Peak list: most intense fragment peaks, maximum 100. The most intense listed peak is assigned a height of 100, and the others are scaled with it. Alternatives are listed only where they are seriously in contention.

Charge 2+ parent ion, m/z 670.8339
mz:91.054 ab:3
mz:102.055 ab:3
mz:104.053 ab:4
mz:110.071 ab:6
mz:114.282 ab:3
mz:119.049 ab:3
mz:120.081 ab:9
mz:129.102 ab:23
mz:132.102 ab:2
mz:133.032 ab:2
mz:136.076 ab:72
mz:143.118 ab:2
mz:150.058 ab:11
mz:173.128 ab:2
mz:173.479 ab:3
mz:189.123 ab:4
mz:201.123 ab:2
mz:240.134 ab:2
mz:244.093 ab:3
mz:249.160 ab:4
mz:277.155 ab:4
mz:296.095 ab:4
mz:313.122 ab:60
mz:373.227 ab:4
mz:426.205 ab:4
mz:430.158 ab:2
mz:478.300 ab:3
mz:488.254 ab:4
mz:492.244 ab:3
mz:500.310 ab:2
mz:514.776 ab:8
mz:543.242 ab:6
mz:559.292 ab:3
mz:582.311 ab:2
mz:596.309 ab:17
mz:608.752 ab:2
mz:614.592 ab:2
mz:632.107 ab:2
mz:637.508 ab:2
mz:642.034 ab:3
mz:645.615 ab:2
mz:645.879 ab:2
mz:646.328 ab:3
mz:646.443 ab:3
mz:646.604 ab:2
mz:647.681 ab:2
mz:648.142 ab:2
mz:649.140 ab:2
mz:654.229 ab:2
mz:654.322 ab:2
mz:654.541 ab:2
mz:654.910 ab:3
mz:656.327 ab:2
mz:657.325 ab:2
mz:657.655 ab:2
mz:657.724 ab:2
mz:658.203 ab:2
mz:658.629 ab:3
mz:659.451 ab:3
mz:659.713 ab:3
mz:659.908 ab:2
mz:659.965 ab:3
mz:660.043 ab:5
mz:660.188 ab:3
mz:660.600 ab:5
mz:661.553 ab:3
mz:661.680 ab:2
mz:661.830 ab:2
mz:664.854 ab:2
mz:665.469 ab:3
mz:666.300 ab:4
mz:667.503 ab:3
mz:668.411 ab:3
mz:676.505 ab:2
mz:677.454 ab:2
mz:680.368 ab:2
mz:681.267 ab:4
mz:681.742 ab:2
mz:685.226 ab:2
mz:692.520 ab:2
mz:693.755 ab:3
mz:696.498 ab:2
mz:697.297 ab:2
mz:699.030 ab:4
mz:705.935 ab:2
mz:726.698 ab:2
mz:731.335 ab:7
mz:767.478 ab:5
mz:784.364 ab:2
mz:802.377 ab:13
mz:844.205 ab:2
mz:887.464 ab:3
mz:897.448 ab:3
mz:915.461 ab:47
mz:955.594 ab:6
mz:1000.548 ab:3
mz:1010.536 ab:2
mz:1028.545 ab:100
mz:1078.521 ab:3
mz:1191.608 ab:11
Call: KMIDAGDALIYM (almost certain, 99%)
Modified residues: none | Precursor mass error: +1.2 ppm | Share of listed intensity explained: 62% | Cleavages seen: 8 of 11 | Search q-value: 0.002 | From protein: Leucine--tRNA ligase, cytoplasmic (LARS1, Q9P2J5) | Position in protein: 497-508
Fragment ions:
104.053: imm. M
136.076: imm. Y
150.058: y1
244.093: int(DAG)
249.160: int(IY-CO)
277.155: int(IY)
313.122: y2
373.227: b3
426.205: y3
488.254: b4
514.776: b10 2+
559.292: b5
596.309: b11 2+
661.830: p-H2O 2+
731.335: b7
784.364: b8-H2O
802.377: b8
887.464: a9
897.448: b9-H2O
915.461: b9
1000.548: a10
1010.536: b10-H2O
1028.545: b10
1191.608: b11

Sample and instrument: The sample analysed here came from Homo sapiens. Sample conditions: run type: fraction series; strain: SK-N-MC expressing HLA-A*02:01; material: cells; health: Ewing sarcoma; treatment: interferon gamma; dose: 100 IU/mL; time: 24 h; extract: HLA class I peptides (bb7.2 immunoprecipitation); fraction: 9. The spectra come from peptides that were not subjected to protease digestion. Acquisition: HCD on Orbitrap Fusion.